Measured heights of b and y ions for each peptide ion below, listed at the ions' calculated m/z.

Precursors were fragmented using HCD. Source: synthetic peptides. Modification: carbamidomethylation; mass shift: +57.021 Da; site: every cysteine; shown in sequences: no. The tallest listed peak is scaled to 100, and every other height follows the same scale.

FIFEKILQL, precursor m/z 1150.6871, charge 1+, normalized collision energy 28
261.160 11 b_2+
408.228 11 b_3+
537.271 26 b_4+
614.424 12 y_5+
665.366 31 b_5+
743.466 5 y_6+
778.450 100 b_6+
890.535 7 y_7+
891.534 65 b_7+
1019.592 39 b_8+

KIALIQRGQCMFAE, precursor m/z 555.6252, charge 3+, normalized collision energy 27
148.060 100 y_1+
219.098 61 y_2+
242.186 3 b_2+
313.223 2 b_3+
366.166 6 y_3+
412.279 2 b_7++
426.307 2 b_4+
504.819 9 b_9++
584.835 64 b_10++
650.355 97 b_11++
723.889 91 b_12++
759.408 62 b_13++

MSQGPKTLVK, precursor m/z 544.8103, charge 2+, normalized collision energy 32
147.113 99 y_1+
219.080 19 b_2+
246.181 29 y_2+
343.234 1 y_6++
347.138 4 b_3+
359.265 5 y_3+
365.681 2 b_7++
371.745 7 y_7++
404.160 7 b_4+
422.223 3 b_8++
435.774 23 y_8++
460.313 11 y_4+
471.758 1 b_9++
479.290 100 y_9++
588.408 2 y_5+
629.308 5 b_6+
685.461 25 y_6+
730.355 13 b_7+
742.482 70 y_7+
843.439 40 b_8+
870.541 12 y_8+
942.508 29 b_9+
957.573 28 y_9+

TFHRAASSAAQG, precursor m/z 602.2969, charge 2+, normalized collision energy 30
204.098 45 y_2+
249.123 6 b_2+
275.135 11 y_3+
346.172 2 y_4+
386.182 10 b_3+
429.714 30 b_8++
465.233 66 b_9++
478.239 9 y_10++
500.752 85 b_10++
542.283 7 b_4+
564.781 51 b_11++
613.320 5 b_5+
662.310 3 y_8+
684.358 19 b_6+
771.390 9 b_7+
818.411 6 y_9+
858.422 9 b_8+
929.459 54 b_9+
955.470 12 y_10+
1000.496 100 b_10+